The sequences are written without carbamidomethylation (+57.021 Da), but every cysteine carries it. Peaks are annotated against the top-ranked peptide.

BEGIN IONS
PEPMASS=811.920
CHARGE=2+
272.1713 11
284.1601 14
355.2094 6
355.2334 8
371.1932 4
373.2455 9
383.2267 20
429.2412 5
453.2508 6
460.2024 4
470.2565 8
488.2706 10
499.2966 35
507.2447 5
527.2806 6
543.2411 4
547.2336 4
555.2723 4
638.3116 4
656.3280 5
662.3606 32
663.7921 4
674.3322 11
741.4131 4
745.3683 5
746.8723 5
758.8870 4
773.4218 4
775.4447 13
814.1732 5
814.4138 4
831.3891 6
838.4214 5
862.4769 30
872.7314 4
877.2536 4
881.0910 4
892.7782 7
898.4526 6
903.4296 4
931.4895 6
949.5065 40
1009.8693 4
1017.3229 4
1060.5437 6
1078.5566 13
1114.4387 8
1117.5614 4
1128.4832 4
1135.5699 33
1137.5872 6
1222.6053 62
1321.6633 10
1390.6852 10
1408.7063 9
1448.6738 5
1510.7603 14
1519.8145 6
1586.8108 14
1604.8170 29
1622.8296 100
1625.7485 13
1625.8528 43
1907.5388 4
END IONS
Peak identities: 272.1713 (y(2) +PR), 499.2966 (y(4) +NL), 662.3606 (y(5) +Y), 775.4447 (y(6) +L), 862.4769 (y(7) +S), 949.5065 (y(8) +S), 1078.5566 (y(9) +E), 1135.5699 (y(10) +G), 1222.6053 (y(11) +S), 1321.6633 (y(12) +V), 1408.7063 (y(13) +S), 488.2706 (b(5)), 674.3322 (b(7) +GE), 931.4895 (y(8)-H2O), 1060.5437 (y(9)-H2O), 1117.5614 (y(10)-H2O), 1390.6852 (y(13)-H2O), 746.8723 (y(14)-NH3++), 284.1601 (b(3)-H2O), 383.2267 (b(4)-H2O), 470.2565 (b(5)-H2O), 527.2806 (b(6)-H2O), 656.3280 (b(7)-H2O), 1622.8296 (p)
Plausible peptides:
1. LTSVSGESSLYNLPR (very strong)
PTMs: none
Chemical formula: C70H115N19O25
Matched intensity: 63%
Cleavages seen: 11 of 14
Protein match: GRB2-associated-binding protein 1 (Gab1, Q9QYY0)
Taxon: Mus musculus
Neutral mass: 1621.825 Da
Order not shown by the fragments: L1-T2, N12-L13, P14-R15

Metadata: In terms of species, the sample is from Mus musculus. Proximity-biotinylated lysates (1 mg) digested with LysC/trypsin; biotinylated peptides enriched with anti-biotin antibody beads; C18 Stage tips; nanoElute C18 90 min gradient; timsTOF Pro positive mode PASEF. Experimental condition: treatment: proximity-dependent biotinylation of Lima1 interactors; extract: anti-biotin antibody enrichment of biotinylated peptides. Enzyme used for proteolysis: trypsin. Mass spectrometer used: timsTOF Pro. Where isotope peaks gave a fragment's charge, it was converted to its singly charged m/z.